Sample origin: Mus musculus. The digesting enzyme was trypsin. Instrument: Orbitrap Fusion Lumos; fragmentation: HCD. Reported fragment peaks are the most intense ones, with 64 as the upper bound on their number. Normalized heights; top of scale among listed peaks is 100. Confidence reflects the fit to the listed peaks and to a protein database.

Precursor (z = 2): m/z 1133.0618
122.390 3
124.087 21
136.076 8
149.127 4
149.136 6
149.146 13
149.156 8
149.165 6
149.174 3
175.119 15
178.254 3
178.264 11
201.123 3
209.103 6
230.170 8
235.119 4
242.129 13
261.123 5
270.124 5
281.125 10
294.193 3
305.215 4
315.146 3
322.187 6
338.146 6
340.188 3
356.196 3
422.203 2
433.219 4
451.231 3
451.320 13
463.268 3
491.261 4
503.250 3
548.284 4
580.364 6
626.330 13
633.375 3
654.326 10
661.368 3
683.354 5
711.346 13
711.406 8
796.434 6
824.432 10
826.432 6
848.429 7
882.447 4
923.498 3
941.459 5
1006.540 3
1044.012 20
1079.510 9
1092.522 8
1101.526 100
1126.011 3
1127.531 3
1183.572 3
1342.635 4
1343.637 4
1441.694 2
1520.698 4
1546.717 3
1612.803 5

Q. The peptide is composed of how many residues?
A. It contains 16 residues.

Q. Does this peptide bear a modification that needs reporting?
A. Yes. To report: a TMTpro tag on K16.

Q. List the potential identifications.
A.
  YPIEHGIITNWDDMEK[TMTpro] | 99%

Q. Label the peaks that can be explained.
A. 136.076 Imm-Y, 261.123 b2+, 305.215 cleaved tag, 356.196 b3-H2O+, 451.320 y1+, 503.250 b4+, 580.364 y2+, 654.326 b11-NH3++, 711.346 b12-H2O++, 711.406 y3+, 826.432 y4+, 923.498 b8+, 941.459 y5+, 1006.540 b9-H2O+, 1127.531 y6+, 1342.635 y8+, 1343.637 y8+ M+1

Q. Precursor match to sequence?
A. The expected m/z is 1133.0627, making the error -0.8 ppm.